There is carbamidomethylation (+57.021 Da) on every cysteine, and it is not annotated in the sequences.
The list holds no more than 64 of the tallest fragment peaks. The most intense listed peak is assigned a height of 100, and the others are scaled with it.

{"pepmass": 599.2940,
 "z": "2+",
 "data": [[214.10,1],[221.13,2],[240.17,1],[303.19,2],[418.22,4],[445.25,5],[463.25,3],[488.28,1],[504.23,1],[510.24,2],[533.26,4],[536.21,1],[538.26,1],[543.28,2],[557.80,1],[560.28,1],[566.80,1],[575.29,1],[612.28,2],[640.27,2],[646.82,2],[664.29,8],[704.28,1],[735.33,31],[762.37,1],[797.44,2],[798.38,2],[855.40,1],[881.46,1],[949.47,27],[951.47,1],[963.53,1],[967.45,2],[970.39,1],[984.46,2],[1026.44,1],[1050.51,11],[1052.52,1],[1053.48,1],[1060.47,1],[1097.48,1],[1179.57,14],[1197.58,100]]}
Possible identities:
#1 FTK(hib)AMDDGVK (fairly confident, 90%)
Mods: hydroxyisobutyrylation on K3
Formula: C52H84N12O18S
Intensity explained: 77%
Backbone bonds with an ion: 6 of 9
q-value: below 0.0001
Protein match: Sorting nexin-9 (Snx9, Q91VH2)
Protein positions: 405-414
Precursor neutral mass: 1196.573 Da
Order not shown by the fragments: D7-K10
Explained peaks:
y4: 418.22
y5: 533.26
y6: 664.29
y7: 735.33
y8: 949.47
y9: 1050.51
b3: 463.25
b3-18: 445.25
a2: 221.13
precursor: 1197.58

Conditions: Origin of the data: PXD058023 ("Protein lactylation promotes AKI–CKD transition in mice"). The biological source of the sample is Mus musculus. Sample details: material: kidney. Proteolysis: trypsin. What were the spectra measured on? timsTOF Pro. The software merged each recognised isotope cluster into one peak at charge 1.